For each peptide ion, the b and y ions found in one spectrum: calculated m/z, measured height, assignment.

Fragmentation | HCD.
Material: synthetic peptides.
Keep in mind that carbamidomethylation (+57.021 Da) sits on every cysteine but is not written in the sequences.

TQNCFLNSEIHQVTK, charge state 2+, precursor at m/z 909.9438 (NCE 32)
147.113	130	y1
230.114	999	b2
248.160	410	y2
344.156	300	b3
347.229	210	y3
475.287	370	y4
504.187	260	b4
612.346	779	y5
651.255	120	b5
658.354	70	y11 2+
725.430	310	y6
738.369	70	y12 2+
764.340	40	b6
795.391	320	y13 2+
854.473	190	y7
859.420	50	y14 2+
878.383	60	b7
941.505	549	y8
965.415	40	b8
1055.548	989	y9
1094.457	30	b9
1168.632	789	y10
1315.700	599	y11
1344.600	110	b11
1472.659	130	b12
1475.731	290	y12
1571.727	100	b13
1589.774	430	y13

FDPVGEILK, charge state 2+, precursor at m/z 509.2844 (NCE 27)
147.113	10	y1
263.103	150	b2
378.237	999	y7 2+
435.750	20	y8 2+
559.345	100	y5
658.413	50	y6
755.466	370	y7
870.493	30	y8

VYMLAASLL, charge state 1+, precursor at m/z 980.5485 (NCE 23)
263.139	55	b2
394.180	209	b3
474.292	110	y5
507.264	241	b4
578.301	560	b5
649.338	999	b6
736.370	670	b7
849.454	670	b8

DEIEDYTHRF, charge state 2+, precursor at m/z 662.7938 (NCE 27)
166.086	20	y1
245.077	809	b2
322.187	130	y2
358.161	270	b3
362.182	20	y5 2+
419.696	40	y6 2+
459.246	170	y3
484.217	150	y7 2+
487.203	70	b4
540.759	500	y8 2+
560.294	280	y4
580.254	180	b9 2+
602.230	70	b5
605.280	130	y9 2+
723.357	370	y5
765.294	30	b6
838.384	619	y6
866.341	20	b7
967.427	999	y7
1003.400	30	b8
1080.511	300	y8

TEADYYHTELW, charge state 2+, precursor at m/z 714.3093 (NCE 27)
205.097	559	y1
231.098	999	b2
302.135	130	b3
318.181	200	y2
417.162	100	b4
555.722	90	b9 2+
580.225	40	b5
612.264	20	b10 2+
685.330	130	y5
743.288	20	b6
848.394	130	y6
880.347	260	b7
981.395	60	b8
1011.457	130	y7
1110.438	340	b9
1126.484	190	y8
1197.521	639	y9
1223.521	390	b10
1326.564	20	y10

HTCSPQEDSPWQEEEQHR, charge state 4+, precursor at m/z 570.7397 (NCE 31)
175.119	100	y1
239.114	80	b2
292.118	10	b5 2+
312.178	100	y2
399.145	20	b3
413.523	60	y9 3+
414.186	10	y6 2+
420.669	20	b7 2+
440.236	50	y3
442.534	20	y10 3+
478.215	40	y7 2+
486.177	999	b4
569.279	80	y4
583.229	20	b5
619.781	450	y9 2+
663.297	170	y10 2+
698.322	150	y5
711.288	120	b6
720.811	110	y11 2+
785.332	90	y12 2+
827.364	230	y6
840.331	20	b7
849.361	20	y13 2+
955.423	200	y7
1141.502	80	y8
1238.555	40	y9

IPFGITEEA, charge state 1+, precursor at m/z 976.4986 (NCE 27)
211.144	200	b2
219.098	40	y2
348.140	40	y3
358.213	110	b3
415.234	999	b4
449.188	90	y4
528.318	829	b5
562.272	40	y5
619.293	100	y6
629.366	330	b6
758.408	539	b7
766.362	70	y7
863.415	869	y8
887.451	769	b8

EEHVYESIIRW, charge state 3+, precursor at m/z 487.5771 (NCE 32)
205.097	60	y1
237.645	20	y3 2+
294.187	20	y4 2+
361.198	190	y2
394.167	10	b6 2+
396.151	240	b3
474.282	999	y3
495.220	210	b4
587.366	260	y4
658.283	110	b5
674.398	410	y5
787.326	90	b6
803.441	90	y6
874.358	70	b7
966.504	20	y7